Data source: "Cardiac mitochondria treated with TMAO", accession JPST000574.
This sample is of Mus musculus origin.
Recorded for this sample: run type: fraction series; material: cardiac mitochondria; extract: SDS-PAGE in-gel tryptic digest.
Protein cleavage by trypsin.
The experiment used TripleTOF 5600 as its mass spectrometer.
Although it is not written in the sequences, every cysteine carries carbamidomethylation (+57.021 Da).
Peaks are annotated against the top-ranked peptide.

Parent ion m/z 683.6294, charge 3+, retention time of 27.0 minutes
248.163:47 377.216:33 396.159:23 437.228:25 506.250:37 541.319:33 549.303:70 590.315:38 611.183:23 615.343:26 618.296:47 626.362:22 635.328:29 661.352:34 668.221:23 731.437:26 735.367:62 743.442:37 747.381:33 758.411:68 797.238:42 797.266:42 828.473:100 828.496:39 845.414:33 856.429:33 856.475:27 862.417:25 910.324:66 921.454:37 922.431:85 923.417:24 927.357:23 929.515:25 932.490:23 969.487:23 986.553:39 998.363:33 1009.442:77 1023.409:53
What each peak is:
* 248.163 = y2
* 506.250 = y4
* 747.381 = y6
* 862.417 = y7
* 1009.442 = y8
* 927.357 = b8
* 611.183 = b5-NH3
* 668.221 = b6-NH3
* 797.238 = b7-NH3
* 910.324 = b8-NH3
* 1023.409 = b9-NH3
Match: QSDCHGEIIM[+15.9949]DQLEETK
Certainty: 0.90
Other contenders: none found
Modified residues: oxidation on M10
Chemical formula: C82H133N23O34S2
Share of listed intensity explained: 28%
Bonds covered: 6 of 16
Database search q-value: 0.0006
Precursor neutral mass: 2047.866 Da